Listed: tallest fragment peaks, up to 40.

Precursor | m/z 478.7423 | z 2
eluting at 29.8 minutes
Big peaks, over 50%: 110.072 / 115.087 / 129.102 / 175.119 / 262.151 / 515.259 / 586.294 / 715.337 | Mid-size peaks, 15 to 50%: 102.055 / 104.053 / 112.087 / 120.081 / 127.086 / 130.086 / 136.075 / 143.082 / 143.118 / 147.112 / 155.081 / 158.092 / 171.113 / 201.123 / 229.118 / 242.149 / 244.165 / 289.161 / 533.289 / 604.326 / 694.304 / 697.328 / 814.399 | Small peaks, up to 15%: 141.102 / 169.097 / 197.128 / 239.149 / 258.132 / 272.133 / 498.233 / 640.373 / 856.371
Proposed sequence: AAVEAPENR (99%)
Intensity explained: 62% | Backbone bonds with an ion: 6 of 8 | Residues the ladder does not order: P6-E7
Fragment annotation: immonium E at 102.055, immonium R-NH3 at 112.087, a2+ at 115.087, int. AP-CO at 141.102, b2+ at 143.082, int. AV-CO at 143.118, y1-NH3+ at 158.092, int. AP at 169.097, int. AV at 171.113, y1+ at 175.119, int. VE-CO at 201.123, int. VE at 229.118, b3+ at 242.149, y4++ at 258.132, y2-NH3+ at 272.133, y2+ at 289.161, y4-NH3+ at 498.233, y4+ at 515.259, y5+ at 586.294, y6-H2O+ at 697.328, y6+ at 715.337, y7+ at 814.399

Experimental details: Sample from Arabidopsis thaliana. The sample: genotype: FER-GFP transgenic; treatment: FER-GFP pull-down. Digestion was done with trypsin. MS/MS on Q Exactive Plus, fragmentation by HCD.